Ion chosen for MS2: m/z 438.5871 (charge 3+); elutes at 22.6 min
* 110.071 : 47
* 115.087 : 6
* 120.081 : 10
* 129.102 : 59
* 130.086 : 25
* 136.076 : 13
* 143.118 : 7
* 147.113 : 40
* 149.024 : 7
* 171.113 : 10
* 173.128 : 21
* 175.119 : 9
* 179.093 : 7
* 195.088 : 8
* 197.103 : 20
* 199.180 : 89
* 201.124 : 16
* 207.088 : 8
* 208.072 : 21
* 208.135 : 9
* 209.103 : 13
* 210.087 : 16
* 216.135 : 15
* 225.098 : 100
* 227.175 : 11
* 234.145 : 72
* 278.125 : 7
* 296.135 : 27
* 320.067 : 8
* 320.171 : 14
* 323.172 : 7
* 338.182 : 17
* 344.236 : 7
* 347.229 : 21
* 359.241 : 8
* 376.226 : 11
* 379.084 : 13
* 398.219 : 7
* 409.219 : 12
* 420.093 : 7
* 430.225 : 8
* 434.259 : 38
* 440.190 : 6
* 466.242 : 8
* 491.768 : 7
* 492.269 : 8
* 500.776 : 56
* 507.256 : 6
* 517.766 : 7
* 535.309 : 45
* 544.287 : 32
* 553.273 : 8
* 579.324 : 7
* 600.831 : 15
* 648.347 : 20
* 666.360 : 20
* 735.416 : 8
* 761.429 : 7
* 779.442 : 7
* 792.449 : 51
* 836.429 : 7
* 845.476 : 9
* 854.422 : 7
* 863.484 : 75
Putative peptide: LISHAGSLTSLSK (prob. 0.99)
Error: +3.3 ppm; Share of listed intensity explained: 81%; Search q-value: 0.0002
Peak annotations:
int(SH): 225.098
a2: 199.180
y9: 863.484
y2: 234.145
y1-H2O: 129.102
y10++: 500.776
y8: 792.449
imm. H: 110.071
y5: 535.309
y1: 147.113
y4: 434.259
y11++: 544.287
int(SHA): 296.135
y1-NH3: 130.086
int(IS-CO): 173.128
y3: 347.229
b7: 666.360
int(SH-CO): 197.103
b7-H2O: 648.347
int(ISH): 338.182
int(IS): 201.124
y2-H2O: 216.135
y12++: 600.831
int(ISH-H2O): 320.171
int(HA): 209.103
int(ISHA): 409.219
b2: 227.175
y9-H2O: 845.476
y7: 735.416
y10-H2O++ M+1: 492.269
int(SH-H2O): 207.088
b8-H2O: 761.429
int(SHA-H2O): 278.125
b6: 579.324
b8: 779.442
y10-H2O++: 491.768

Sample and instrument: Peptides were produced with trypsin as the protease. Peptides were fragmented with HCD and the spectra were recorded on Q Exactive.